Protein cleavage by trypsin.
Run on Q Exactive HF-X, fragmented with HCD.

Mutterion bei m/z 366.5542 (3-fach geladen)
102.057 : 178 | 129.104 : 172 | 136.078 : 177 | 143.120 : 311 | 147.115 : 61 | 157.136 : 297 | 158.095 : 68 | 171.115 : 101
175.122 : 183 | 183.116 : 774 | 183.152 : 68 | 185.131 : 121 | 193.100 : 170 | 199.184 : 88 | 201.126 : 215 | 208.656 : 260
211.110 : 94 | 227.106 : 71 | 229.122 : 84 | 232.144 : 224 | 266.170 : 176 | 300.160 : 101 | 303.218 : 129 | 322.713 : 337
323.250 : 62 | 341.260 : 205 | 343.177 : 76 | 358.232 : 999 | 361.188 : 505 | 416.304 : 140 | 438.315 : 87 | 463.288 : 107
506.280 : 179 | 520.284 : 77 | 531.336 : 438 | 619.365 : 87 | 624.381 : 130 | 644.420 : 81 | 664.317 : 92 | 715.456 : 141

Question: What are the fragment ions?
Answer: {"y1": 175.122, "y2": 232.144, "y3": 361.188, "b3": 341.260, "b4": 438.315, "b6": 624.381, "y1-NH3": 158.095, "y3-H2O": 343.177, "b3-H2O": 323.250, "internal EGI": 300.160, "imm. E": 102.057}

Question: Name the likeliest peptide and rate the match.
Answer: KLVPEGIEGR (99%)

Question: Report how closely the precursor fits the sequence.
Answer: The error is +15.2 ppm relative to the theoretical m/z of 366.5486.